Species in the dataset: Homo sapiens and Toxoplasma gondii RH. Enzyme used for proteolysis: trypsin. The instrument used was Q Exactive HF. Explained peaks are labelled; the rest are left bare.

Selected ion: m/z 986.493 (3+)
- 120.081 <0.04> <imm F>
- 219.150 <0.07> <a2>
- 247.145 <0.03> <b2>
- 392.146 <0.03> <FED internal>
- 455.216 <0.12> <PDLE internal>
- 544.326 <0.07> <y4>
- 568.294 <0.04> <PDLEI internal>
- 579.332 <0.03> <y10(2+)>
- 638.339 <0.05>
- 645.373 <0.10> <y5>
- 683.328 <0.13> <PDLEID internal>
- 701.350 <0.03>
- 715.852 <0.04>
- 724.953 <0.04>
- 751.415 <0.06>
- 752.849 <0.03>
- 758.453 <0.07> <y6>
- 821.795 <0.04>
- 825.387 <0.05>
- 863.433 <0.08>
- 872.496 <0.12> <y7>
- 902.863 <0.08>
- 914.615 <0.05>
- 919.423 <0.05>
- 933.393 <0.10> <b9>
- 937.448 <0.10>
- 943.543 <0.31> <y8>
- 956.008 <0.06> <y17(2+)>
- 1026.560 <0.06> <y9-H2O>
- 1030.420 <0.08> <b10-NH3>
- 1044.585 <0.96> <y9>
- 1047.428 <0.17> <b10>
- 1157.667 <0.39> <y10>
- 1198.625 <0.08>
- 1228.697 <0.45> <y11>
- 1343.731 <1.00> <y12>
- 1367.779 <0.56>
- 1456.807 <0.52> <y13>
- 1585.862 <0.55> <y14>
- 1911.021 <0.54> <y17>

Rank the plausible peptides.
  VFEDGEGQANPDLEIDALTANLTHLFK [0.99]

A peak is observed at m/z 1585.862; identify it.
That's y14 at m/z 1585.862, in other words the last 14 residues (EIDALTANLTHLFK), charge 1+.